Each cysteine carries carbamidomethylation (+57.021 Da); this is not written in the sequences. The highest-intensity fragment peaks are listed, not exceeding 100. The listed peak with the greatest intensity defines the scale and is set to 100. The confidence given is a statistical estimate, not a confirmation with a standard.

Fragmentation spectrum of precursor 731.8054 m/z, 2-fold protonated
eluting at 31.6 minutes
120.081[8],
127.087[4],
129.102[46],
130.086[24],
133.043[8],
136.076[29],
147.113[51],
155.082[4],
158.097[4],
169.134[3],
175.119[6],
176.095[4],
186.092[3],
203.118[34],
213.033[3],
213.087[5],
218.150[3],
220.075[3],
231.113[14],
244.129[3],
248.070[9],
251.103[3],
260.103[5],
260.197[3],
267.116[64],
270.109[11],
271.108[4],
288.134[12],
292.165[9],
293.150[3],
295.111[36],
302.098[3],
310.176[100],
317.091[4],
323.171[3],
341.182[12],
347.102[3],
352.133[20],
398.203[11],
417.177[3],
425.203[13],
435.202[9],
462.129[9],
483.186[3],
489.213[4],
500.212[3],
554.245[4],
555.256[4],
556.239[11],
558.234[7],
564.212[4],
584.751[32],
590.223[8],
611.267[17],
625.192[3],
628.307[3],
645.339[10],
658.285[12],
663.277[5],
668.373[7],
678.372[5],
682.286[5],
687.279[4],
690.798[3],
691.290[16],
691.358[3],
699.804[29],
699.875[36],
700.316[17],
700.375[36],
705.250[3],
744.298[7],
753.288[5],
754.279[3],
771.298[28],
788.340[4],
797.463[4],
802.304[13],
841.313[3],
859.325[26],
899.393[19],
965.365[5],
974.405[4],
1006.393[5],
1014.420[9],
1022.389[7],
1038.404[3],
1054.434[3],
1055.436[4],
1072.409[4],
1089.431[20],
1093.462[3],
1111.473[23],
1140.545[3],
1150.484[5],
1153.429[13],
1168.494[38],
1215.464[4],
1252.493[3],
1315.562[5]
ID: M[+15.9949]FGPDKCGEDYK (firm)
PTMs: oxidation on M1 | Error: +4.0 ppm | Matched intensity: 69% | Measured neutral mass: 1461.596 Da
Assignments:
- 147.113: y1 +K
- 310.176: y2 +Y
- 425.203: y3 +D
- 554.245: y4 +E
- 611.267: y5 +G
- 771.298: y6 +C
- 899.393: y7 +K
- 1014.420: y8 +D
- 1111.473: y9 +P
- 556.239: y9^2
- 1168.494: y10 +G
- 584.751: y10^2
- 1315.562: y11 +F
- 658.285: y11^2
- 295.111: b2 +M[+15.9949]F
- 352.133: b3 +G
- 564.212: b5 +PD
- 1038.404: b9
- 1153.429: b10 +D
- 129.102: y1-H2O
- 130.086: y1-NH3
- 292.165: y2-H2O
- 293.150: y2-NH3
- 753.288: y6-H2O
- 1093.462: y9-H2O
- 1150.484: y10-H2O
- 231.113: b2-CH4SO
- 288.134: b3-CH4SO
- 500.212: b5-CH4SO
- 628.307: b6-CH4SO
- 788.340: b7-CH4SO
- 974.405: b9-CH4SO
- 1089.431: b10-CH4SO
- 1252.493: b11-CH4SO
- 267.116: a2
- 699.804: precursor-CH4SO^2
- 127.087: int. GP-CO
- 155.082: int. GP
- 213.087: int. PD
- 244.129: int. DK
- 270.109: int. GPD
- 302.098: int. GED
- 341.182: int. PDK
- 347.102: int. CGE
- 398.203: int. GPDK
- 417.177: int. FGPD
- 462.129: int. CGED
- 558.234: int. PDKCG
- 687.279: int. PDKCGE
- 120.081: imm(F)
- 133.043: imm(C(cam))
- 136.076: imm(Y)

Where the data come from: The origin of the sample is Homo sapiens. Conditions of this sample: clinical group: histologically normal; time: fetal; material: liver; extract: basic reversed-phase peptide fractionation; method: basic reversed-phase fractionation, LTQ Orbitrap Elite; fraction: 31. Peptides were fragmented with HCD.